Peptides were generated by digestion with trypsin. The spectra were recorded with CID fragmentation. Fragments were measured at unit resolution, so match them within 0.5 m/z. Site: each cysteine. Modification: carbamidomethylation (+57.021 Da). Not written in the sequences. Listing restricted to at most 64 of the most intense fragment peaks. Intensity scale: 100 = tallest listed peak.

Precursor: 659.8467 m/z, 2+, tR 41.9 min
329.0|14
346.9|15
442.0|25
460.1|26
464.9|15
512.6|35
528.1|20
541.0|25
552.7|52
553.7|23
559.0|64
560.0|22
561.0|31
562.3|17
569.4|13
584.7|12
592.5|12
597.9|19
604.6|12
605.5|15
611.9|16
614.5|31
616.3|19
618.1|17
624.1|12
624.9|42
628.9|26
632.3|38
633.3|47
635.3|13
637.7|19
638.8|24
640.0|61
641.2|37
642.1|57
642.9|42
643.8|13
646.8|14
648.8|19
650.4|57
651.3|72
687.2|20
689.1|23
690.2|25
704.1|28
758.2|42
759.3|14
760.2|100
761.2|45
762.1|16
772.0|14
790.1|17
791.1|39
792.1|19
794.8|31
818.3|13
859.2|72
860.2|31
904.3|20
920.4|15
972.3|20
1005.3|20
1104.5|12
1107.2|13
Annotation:
- 329.0: b4-H2O or y3-H2O
- 346.9: b4 or y3
- 442.0: b5-H2O or y4-H2O
- 460.1: y4 or b5
- 541.0: b6-H2O
- 559.0: b6
- 560.0: b6 isotope
- 561.0: y5
- 616.3: b7
- 632.3: y6
- 650.4: precursor-H2O(2+)
- 687.2: b8
- 758.2: b9
- 759.3: b9 isotope
- 760.2: y8
- 761.2: y8 isotope
- 859.2: y9 or b10
- 972.3: b11 or y10
Match: DSGSIVGAATIEAK
Conf.: firm, 99%
Modified residues: none
Elemental formula: C55H95N15O22
Monoisotopic mass: 1317.6776 Da
Mass error: +0.9 ppm
Bonds covered: 4 of 13
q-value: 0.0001